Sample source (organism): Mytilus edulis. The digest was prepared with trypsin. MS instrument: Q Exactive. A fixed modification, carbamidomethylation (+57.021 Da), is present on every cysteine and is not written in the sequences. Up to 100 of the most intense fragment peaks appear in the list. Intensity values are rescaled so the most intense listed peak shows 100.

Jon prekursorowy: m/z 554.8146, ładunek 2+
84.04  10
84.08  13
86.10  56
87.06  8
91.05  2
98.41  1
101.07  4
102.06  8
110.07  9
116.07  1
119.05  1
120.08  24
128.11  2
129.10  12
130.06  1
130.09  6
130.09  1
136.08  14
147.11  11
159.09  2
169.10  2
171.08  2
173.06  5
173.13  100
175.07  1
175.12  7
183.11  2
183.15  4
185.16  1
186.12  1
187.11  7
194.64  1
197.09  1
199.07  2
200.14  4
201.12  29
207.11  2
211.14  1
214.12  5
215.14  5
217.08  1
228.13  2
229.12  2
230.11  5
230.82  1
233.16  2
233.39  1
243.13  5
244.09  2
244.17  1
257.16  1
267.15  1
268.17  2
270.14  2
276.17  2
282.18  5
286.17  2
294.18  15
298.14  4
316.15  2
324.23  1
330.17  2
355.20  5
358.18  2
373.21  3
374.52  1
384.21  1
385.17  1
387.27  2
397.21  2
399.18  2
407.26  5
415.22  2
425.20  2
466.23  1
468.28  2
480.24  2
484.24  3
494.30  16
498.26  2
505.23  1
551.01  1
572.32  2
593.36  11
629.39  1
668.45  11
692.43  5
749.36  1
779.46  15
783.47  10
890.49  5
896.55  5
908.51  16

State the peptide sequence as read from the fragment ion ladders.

Neutral precursor mass: 1107.615 Da, from m/z 554.8146 at charge 2+.

y ladder, starting at 19.018 for water plus a proton, read from the C-terminus:
y1 147.11: +128.09 = K
y2 294.18: +147.07 = F
y3 407.26: +113.08 = L/I
y4 494.30: +87.04 = S
y5 593.36: +99.06 = V
y6 692.43: +99.07 = V
y7 779.46: +87.03 = S
y8 908.51: +129.05 = E
Remaining mass between the last y ion and MH+: 200.11 = a gap consistent with L/I + S, or T + V

The b-ion series, read from the N-terminus, with a start of 1.007 (one proton):
b2 201.12: +200.11 = a gap consistent with L/I + S, or T + V
b3 330.17: +129.05 = E

So far the sequence reads <200.11>ESVVSLFK, with masses in place of the unread parts. Mass does not tell L from I, so L stands for either.

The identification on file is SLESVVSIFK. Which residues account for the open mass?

Gap 200.11 -> SL (200.116)
The whole peptide comes to 1107.618 Da, against 1107.615 measured.

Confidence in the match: 99%
Peak labels: 84.04 -> Imm-E-H2O | 84.08 -> Imm-K-NH3 | 86.10 -> Imm-L/I | 102.06 -> Imm-E | 120.08 -> Imm-F | 129.10 -> y(1)-H2O | 130.09 -> y(1)-NH3 | 147.11 -> y(1) | 169.10 -> int SV-H2O | 173.13 -> a(2) | 183.11 -> b(2)-H2O | 187.11 -> int SV | 199.07 -> int ES-H2O | 201.12 -> b(2) | 215.14 -> int LE-CO | 217.08 -> int ES | 243.13 -> int LE | 268.17 -> int SVV-H2O | 276.17 -> y(2)-H2O | 286.17 -> int SVV | 294.18 -> y(2) | 298.14 -> int ESV-H2O | 316.15 -> int ESV | 330.17 -> b(3) | 373.21 -> int SVVS | 399.18 -> b(4)-H2O | 407.26 -> y(3) | 415.22 -> int ESVV | 494.30 -> y(4) | 498.26 -> b(5)-H2O | 593.36 -> y(5) | 692.43 -> y(6) | 779.46 -> y(7) | 890.49 -> y(8)-H2O | 908.51 -> y(8)